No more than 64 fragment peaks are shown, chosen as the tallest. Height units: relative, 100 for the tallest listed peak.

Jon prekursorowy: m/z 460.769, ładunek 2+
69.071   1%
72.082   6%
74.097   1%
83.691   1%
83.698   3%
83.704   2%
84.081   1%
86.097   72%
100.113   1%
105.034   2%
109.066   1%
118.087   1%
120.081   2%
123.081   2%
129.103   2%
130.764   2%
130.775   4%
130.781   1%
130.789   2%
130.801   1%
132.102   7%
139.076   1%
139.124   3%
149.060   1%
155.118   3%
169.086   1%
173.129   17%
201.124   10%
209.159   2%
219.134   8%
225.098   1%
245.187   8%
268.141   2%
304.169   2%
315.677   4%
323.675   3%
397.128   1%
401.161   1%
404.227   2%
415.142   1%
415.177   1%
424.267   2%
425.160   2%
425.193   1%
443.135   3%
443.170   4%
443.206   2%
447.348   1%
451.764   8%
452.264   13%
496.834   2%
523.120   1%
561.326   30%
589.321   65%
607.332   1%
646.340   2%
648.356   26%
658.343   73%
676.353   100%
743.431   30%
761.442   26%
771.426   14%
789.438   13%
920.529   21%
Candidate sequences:
1) (-17.03)-QRALHSIL [firm, 99%]
Calculated monoisotopic mass: 919.5240 Da | Explained intensity: 80% | Cleavages seen: 5 of 7 | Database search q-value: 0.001 | Protein match: Presenilin-1 (PSEN1, P49768) | Organism: Homo sapiens | Order not shown by the fragments: Q1-R2, A3-L4
Fragment ions: b6 676.35, b6-H2O 658.34, Imm-L/I 86.10, b5 589.32, a5 561.33, a6 648.36, a7 761.44, prec 920.53, int(SI-CO) 173.13, b7-H2O 771.43, b4 452.26, b7 789.44, int(SI) 201.12, y2 245.19, prec-H2O(2+) 451.76, y1 132.10, a4 424.27, b2 268.14, int(HS) 225.10

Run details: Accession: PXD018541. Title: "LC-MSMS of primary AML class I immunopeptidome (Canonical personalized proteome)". Derived from Homo sapiens. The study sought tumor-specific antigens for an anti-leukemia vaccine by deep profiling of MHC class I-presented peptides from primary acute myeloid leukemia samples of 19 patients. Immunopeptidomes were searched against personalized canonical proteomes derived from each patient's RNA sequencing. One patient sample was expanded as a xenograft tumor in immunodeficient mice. Sample details: material: leukemic blasts; clinical group: acute myeloid leukemia; extract: MHC class I peptides. The peptides were not produced by a protease digestion step. Instrument of acquisition: Q Exactive HF.